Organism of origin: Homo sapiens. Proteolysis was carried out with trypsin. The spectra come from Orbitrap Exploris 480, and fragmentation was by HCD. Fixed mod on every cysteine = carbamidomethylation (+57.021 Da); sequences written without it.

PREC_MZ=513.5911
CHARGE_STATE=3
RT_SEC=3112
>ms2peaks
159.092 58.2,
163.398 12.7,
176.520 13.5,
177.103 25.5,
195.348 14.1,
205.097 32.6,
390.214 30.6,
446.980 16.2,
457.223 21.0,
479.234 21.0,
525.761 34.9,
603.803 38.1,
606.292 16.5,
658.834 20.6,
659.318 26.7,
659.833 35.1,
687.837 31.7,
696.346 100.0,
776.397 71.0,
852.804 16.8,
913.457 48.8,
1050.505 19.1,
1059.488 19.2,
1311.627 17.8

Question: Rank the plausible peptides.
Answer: FGQGVHHGLSEGWK (99%)

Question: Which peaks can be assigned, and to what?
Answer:
y(3): 390.214
y(5): 606.292
y(7): 776.397
y(8): 913.457
y(8)(2+): 457.223
y(9): 1050.505
y(9)(2+): 525.761
y(11)(2+): 603.803
y(13)(2+): 696.346
b(2): 205.097
y(12)-H2O(2+): 658.834
y(12)-NH3(2+): 659.318
y(13)-NH3(2+): 687.837
a(2): 177.103
imm. W: 159.092

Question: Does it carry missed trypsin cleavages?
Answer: There are none.

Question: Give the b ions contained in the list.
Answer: b2.

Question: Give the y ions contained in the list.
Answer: y3, y5, y7, y8, y9, y11 and y13.

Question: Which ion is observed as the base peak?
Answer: Peak m/z 696.346 -> y(13)(2+): the last 13 residues (GQGVHHGLSEGWK), charge 2+.